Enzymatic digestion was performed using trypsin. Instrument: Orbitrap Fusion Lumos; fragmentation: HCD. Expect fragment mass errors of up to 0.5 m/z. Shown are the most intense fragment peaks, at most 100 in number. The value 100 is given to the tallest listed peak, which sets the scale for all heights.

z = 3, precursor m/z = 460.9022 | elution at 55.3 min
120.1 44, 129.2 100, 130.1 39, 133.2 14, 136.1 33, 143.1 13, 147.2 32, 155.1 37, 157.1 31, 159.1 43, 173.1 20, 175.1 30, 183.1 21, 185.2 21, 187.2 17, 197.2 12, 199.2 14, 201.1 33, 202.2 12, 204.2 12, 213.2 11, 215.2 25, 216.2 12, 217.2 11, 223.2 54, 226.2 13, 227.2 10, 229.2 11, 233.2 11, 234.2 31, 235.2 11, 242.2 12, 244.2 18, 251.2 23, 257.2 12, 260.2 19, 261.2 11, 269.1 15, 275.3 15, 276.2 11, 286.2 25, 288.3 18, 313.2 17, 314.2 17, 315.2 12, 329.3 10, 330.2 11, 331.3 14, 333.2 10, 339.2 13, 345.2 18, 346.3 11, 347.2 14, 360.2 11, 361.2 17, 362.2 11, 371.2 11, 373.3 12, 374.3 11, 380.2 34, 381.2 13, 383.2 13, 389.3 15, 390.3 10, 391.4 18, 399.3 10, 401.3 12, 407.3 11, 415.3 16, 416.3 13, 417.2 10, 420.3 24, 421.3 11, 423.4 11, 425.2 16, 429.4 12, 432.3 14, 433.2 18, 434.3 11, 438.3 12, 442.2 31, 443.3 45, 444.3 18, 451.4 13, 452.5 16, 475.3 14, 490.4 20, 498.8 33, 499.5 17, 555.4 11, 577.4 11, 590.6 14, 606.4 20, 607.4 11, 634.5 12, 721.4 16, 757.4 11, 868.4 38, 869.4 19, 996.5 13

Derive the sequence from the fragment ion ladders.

The precursor m/z of 460.9022 at charge 3+ translates to a neutral mass of 1379.685 Da.

y series | from C-terminus | start H2O + H+ (19.018):
y1 147.2: +128.2 = K/Q
y2 234.2: +87.0 = S
y3 420.3: +186.1 = W
y4 606.4: +186.1 = W
y5 721.4: +115.0 = D
y6 868.4: +147.0 = F
y7 996.5: +128.1 = K/Q
The gap from the last y ion to the whole peptide (MH+) is 384.2, which corresponds to residues left unassigned

So far the sequence reads <gap 384.2>(K/Q)FDWWS(K/Q), with masses in place of the unread parts.

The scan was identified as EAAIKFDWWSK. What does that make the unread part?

The gap of 384.2 is EAAI, calculated 384.201.
Calculated mass 1379.687 Da; observed 1379.685 Da.

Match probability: 0.99
Assignments: Imm-F at 120.1 | y1-H2O at 129.2 | y1 at 147.2 | Imm-W at 159.1 | a2 at 173.1 | b2-H2O at 183.1 | b2 at 201.1 | y2 at 234.2 | a3 at 244.2 | b5++ at 257.2 | y5++ at 361.2 | y3 at 420.3 | y7++ at 498.8 | y8++ at 555.4 | y4 at 606.4 | y5 at 721.4 | b7-H2O at 757.4 | y6 at 868.4 | y6 isotope at 869.4 | y7 at 996.5